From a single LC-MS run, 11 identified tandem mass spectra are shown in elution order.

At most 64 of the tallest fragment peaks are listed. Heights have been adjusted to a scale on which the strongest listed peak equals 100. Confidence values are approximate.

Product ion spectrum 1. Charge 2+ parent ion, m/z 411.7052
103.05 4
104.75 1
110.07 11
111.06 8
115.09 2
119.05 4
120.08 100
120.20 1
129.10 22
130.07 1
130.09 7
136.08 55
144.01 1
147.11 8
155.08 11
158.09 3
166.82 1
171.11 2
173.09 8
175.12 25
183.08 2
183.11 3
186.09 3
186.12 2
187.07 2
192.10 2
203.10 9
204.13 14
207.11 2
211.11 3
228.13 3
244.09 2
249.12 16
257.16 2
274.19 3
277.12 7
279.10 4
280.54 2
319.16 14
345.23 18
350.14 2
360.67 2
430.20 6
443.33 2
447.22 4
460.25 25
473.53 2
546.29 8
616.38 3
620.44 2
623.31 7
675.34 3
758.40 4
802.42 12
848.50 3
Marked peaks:
imm F: 120.08
y1-18: 129.10
a2: 249.12
y3: 319.16
y2: 204.13
y1: 147.11
y5: 546.29
b2: 277.12
y1-17: 130.09
y4-17: 430.20
y4: 447.22
y6: 675.34
y2-18: 186.12
What it could be:
1) FEVQDGK	high, 99%
Share of listed intensity explained: 45% | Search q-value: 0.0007

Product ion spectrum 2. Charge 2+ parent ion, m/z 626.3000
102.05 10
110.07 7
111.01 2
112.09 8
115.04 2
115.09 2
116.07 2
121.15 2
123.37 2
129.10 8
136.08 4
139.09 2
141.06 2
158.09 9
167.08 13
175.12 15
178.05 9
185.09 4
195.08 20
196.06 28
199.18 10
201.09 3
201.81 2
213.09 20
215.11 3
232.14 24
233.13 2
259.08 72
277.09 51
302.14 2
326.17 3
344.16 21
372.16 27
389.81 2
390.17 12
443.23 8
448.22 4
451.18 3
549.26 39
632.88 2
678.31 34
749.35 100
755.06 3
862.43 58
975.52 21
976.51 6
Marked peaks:
y7: 749.35
b2-18: 259.08
y8: 862.43
b2: 277.09
y5: 549.26
y6: 678.31
b3-18: 372.16
y2: 232.14
y9: 975.52
b2-64: 213.09
y1: 175.12
b3: 390.17
a1: 102.05
y1-17: 158.09
imm R-17: 112.09
y4: 448.22
b3-64: 326.17
internal-AE: 201.09
y2-17: 215.11
internal-AET: 302.14
What it could be:
1) EM(ox)IIAETSEGR	high, 99%
Share of listed intensity explained: 76% | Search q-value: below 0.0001

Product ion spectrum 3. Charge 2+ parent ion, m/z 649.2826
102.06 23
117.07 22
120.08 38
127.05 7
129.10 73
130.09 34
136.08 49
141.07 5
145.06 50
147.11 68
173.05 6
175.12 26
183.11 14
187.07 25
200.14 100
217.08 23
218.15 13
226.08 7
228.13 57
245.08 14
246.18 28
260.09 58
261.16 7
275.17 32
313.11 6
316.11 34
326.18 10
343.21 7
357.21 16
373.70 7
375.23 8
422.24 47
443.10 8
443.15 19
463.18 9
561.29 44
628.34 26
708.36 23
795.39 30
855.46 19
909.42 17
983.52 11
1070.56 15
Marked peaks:
y1-18: 129.10
y1: 147.11
b3: 260.09
b2: 145.06
y5: 561.29
imm F: 120.08
y1-17: 130.09
internal-GEE: 316.11
y7: 795.39
y2: 246.18
y6: 708.36
imm E: 102.06
a2: 117.07
y3-18: 357.21
internal-FGEE: 463.18
y3: 375.23
b2-18: 127.05
What it could be:
1) SGDENSFGEEVK	high, 99%
Share of listed intensity explained: 50% | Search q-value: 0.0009

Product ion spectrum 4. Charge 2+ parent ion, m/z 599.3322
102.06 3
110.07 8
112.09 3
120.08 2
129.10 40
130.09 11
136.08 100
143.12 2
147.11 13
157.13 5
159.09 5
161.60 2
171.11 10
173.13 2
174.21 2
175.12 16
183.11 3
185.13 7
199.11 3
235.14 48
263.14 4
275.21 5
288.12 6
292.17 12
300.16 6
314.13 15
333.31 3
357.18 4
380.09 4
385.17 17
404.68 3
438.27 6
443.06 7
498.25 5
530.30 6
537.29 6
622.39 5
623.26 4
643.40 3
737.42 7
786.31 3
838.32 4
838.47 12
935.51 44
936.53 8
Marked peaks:
imm Y: 136.08
a2: 235.14
y8: 935.51
y1-18: 129.10
internal-PTDA: 385.17
internal-PTD: 314.13
y1: 147.11
y7: 838.47
internal-YK: 292.17
y1-17: 130.09
internal-PT-28: 171.11
y6: 737.42
internal-AL: 185.13
internal-TDA: 288.12
y3: 438.27
internal-AL-28: 157.13
y2: 275.21
internal-PTDAL: 498.25
y5: 622.39
b2: 263.14
internal-PT: 199.11
What it could be:
1) VYPTDALYKK	high, 99%
Share of listed intensity explained: 77% | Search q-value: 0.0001

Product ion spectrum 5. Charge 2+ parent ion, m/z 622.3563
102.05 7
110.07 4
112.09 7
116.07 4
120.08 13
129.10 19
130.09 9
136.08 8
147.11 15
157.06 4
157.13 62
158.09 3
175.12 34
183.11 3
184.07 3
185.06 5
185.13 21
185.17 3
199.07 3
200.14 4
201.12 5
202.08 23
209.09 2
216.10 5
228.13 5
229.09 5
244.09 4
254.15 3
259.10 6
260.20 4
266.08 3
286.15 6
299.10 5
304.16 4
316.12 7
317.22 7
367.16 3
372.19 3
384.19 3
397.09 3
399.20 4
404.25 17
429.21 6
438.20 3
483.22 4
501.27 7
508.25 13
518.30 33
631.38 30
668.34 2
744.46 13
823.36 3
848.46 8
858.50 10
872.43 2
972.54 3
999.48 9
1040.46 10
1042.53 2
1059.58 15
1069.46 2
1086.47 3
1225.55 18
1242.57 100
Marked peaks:
a2: 157.13
y5: 518.30
y6: 631.38
b2: 185.13
y1-18: 129.10
y4: 404.25
y1: 147.11
y10: 1059.58
y7: 744.46
y8: 858.50
y1-17: 130.09
y5-17: 501.27
internal-SNN: 316.12
y3: 317.22
internal-NSG: 259.10
internal-LSNN: 429.21
y2: 260.20
b5-17: 483.22
y9: 972.54
b3-18: 254.15
internal-INSG: 372.19
What it could be:
1) ALSNNLINSGLK	high, 99%
Share of listed intensity explained: 45% | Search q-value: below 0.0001

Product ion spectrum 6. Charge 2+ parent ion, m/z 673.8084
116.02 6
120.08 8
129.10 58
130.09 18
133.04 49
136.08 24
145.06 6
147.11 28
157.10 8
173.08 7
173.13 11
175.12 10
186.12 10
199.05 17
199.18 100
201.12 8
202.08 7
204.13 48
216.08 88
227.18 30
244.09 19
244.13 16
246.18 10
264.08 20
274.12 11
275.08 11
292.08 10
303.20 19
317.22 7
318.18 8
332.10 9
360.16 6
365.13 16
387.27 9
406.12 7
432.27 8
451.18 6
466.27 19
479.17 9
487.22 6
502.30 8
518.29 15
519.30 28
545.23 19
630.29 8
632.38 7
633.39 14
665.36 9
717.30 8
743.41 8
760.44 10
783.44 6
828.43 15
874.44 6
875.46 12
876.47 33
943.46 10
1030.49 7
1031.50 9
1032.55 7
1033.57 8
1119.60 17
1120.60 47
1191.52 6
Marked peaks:
a2: 129.10
imm C(cam): 133.04
imm Y: 136.08
y6: 828.43
y7: 943.46
y1: 175.12
y3: 387.27
y5: 665.36
y4: 502.30
b2: 157.10
y8: 1030.49
What it could be:
1) GVC(cam)SDYYDVIR	fairly high, 90%
Share of listed intensity explained: 19% | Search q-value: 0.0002
Probably co-isolated: C(cam)MNC(cam)GFIYVGK [z=2] - y1 147.11, y2 204.13, b2 292.08, y3 303.20, b3 406.12, y4 466.27, y7 783.44

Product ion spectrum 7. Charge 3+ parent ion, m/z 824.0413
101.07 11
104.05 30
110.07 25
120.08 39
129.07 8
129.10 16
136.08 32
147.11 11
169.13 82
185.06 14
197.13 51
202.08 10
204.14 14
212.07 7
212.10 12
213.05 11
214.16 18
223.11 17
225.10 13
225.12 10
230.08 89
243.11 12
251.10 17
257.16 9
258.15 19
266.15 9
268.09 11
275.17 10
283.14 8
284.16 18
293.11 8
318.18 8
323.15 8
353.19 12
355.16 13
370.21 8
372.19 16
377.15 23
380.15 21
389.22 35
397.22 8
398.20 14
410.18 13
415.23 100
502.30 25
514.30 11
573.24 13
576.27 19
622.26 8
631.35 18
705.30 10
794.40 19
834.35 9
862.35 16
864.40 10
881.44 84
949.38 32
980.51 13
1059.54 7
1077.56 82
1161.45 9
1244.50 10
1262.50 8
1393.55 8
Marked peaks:
b2: 230.08
y7: 881.44
y9: 1077.56
internal-PV-28: 169.13
internal-PV: 197.13
imm F: 120.08
y3: 389.22
imm Y: 136.08
b8: 949.38
imm M: 104.05
y4: 502.30
imm H: 110.07
b3: 377.15
internal-SYE: 380.15
y2-17: 258.15
internal-PVSYE: 576.27
y6: 794.40
y5: 631.35
internal-PVS: 284.16
internal-SY: 251.10
internal-SY-28: 223.11
b7: 862.35
y1-18: 129.10
y3-17: 372.19
y8: 980.51
internal-GQHS: 410.18
internal-HS: 225.10
internal-NQ: 243.11
b2-17: 213.05
y1: 147.11
y2: 275.17
a2: 202.08
b11-18: 1244.50
y2-18: 257.16
b10: 1161.45
internal-PVS-18: 266.15
internal-GQH: 323.15
b12: 1393.55
internal-YE: 293.11
b11: 1262.50
b2-18: 212.07
y9-18: 1059.54
What it could be:
1) DNFYGQHSPDTMPVSYELNQK	high, 99%
Share of listed intensity explained: 75% | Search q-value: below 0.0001
Probably co-isolated: QLQQADTFSLVPNGK [z=2] - y2 204.14, y3 318.18, b3 370.21, y4 415.23, y5 514.30

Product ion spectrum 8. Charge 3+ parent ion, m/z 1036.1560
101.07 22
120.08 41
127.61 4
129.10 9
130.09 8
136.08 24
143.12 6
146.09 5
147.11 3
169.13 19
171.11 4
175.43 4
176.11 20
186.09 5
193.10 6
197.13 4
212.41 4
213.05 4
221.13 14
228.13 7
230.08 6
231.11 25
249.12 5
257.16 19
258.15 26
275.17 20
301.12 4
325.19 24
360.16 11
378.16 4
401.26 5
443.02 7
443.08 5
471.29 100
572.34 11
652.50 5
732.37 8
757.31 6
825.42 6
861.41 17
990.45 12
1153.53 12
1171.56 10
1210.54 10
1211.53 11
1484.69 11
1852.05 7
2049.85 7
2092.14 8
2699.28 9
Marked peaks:
y4: 471.29
imm F: 120.08
y2-17: 258.15
b2-18: 231.11
imm Y: 136.08
internal-PVQ: 325.19
imm Q: 101.07
y2: 275.17
internal-PV-28: 169.13
y2-18: 257.16
y7: 861.41
a2: 221.13
y8: 990.45
y9: 1153.53
b3-18: 360.16
y5: 572.34
y10: 1210.54
y1-18: 129.10
y1-17: 130.09
y6: 732.37
internal-LN: 228.13
internal-ND: 230.08
internal-GI-28: 143.12
internal-QG: 186.09
b2: 249.12
internal-NDA: 301.12
internal-PV: 197.13
b3: 378.16
internal-GI: 171.11
y1: 147.11
What it could be:
1) FTELNLDHSLQQGINDAGYEEC(cam)TPVQK	fairly high, 90%
Share of listed intensity explained: 77% | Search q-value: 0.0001

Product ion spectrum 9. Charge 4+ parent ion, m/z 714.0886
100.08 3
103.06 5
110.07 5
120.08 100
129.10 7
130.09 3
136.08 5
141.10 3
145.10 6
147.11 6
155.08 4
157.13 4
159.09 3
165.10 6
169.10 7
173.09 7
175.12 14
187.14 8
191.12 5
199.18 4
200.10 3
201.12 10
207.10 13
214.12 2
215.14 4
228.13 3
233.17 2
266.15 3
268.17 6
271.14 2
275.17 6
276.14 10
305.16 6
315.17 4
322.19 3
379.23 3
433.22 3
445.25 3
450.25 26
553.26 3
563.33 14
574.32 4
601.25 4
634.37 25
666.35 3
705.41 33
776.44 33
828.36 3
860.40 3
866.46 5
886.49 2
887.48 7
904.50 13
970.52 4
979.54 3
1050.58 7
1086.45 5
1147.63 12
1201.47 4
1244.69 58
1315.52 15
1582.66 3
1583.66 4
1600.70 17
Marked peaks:
imm F: 120.08
y7: 705.41
y8: 776.44
y4: 450.25
y6: 634.37
b15: 1600.70
y5: 563.33
y1: 175.12
y9: 904.50
internal-FQ: 276.14
internal-TI-28: 187.14
b2: 173.09
y9-17: 887.48
a2: 145.10
y2-17: 305.16
b3-18: 268.17
imm Y: 136.08
imm H: 110.07
internal-PVDSSD: 601.25
b15-17: 1583.66
b2-18: 155.08
internal-TI: 215.14
internal-QA: 200.10
y4-17: 433.22
internal-IN: 228.13
y2: 322.19
internal-AAA: 214.12
internal-QAA: 271.14
What it could be:
1) ATINDGQYHPVDSSDMAFQAAAIGAFR	fairly high, 90%
Share of listed intensity explained: 61% | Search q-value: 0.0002

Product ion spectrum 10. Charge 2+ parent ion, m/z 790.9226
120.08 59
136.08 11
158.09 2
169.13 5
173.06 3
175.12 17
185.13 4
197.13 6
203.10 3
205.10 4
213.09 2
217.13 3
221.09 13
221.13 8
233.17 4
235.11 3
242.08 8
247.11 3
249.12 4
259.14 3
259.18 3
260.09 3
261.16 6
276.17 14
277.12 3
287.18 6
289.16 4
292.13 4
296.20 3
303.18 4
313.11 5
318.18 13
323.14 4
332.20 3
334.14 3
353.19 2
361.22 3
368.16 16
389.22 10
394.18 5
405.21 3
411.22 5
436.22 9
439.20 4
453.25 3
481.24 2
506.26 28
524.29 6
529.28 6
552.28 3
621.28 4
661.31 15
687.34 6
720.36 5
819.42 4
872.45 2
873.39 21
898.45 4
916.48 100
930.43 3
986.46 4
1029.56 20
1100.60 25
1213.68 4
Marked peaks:
y8: 916.48
imm F: 120.08
y4: 506.26
y10: 1100.60
y9: 1029.56
y1: 175.12
b3: 368.16
y2: 276.17
b2: 221.09
internal-GFL: 318.18
imm Y: 136.08
internal-GFLA: 389.22
internal-PV: 197.13
a5: 524.29
internal-FL: 261.16
internal-PV-28: 169.13
y6: 720.36
internal-LA: 185.13
internal-GF: 205.10
y11: 1213.68
internal-FL-28: 233.17
y5: 621.28
y7: 819.42
internal-PVV: 296.20
y3: 405.21
internal-FLA: 332.20
a4: 453.25
b5: 552.28
y2-17: 259.14
y1-17: 158.09
b4: 481.24
What it could be:
1) YGFLALPVVDTETR	high, 99%
Share of listed intensity explained: 71% | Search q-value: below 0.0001

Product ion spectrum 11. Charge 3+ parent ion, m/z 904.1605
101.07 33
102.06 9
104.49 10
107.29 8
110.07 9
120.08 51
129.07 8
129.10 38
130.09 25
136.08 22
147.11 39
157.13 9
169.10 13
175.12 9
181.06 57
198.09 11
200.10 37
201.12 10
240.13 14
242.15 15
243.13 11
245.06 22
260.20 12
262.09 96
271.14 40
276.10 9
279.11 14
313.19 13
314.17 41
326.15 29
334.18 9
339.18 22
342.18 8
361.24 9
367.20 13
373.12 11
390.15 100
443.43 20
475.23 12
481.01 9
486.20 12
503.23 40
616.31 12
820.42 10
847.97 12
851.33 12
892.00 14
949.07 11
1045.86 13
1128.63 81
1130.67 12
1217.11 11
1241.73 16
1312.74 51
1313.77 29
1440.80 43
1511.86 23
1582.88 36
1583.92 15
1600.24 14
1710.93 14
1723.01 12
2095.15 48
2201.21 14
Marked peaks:
b3: 390.15
b2: 262.09
y11: 1128.63
y13: 1312.74
y22: 2095.15
y15: 1440.80
internal-IEA: 314.17
internal-AQA: 271.14
b4: 503.23
y1: 147.11
y1-18: 129.10
internal-AQ: 200.10
y17: 1582.88
imm Q: 101.07
b3-64: 326.15
y1-17: 130.09
y16: 1511.86
b2-17: 245.06
y12: 1241.73
internal-QL: 242.15
y18: 1710.93
internal-LAQ: 313.19
b5: 616.31
a4: 475.23
b4-17: 486.20
y2: 260.20
b2-64: 198.09
internal-IE: 243.13
b25-18(2+): 1217.11
b3-17: 373.12
internal-M(ox)Q: 276.10
y3: 361.24
imm E: 102.06
internal-AG: 129.07
internal-AQAA: 342.18
What it could be:
1) NM(ox)QLIEALAQAAGAAIGASRPVAETLK	high, 99%
Share of listed intensity explained: 69% | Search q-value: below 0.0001

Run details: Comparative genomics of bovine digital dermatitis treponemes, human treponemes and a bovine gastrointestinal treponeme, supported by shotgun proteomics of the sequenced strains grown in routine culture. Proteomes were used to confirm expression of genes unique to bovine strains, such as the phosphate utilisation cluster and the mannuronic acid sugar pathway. Cell pellets lysed in SDS/DTT with heating and sonication, FASP digestion with trypsin, desalted; nanoLC on a 50 cm C18 column with a 90 min gradient; Q Exactive data-dependent top-10 HCD. Recorded for this sample: material: cell pellet. The sample was digested using trypsin. The instrument used was Q Exactive.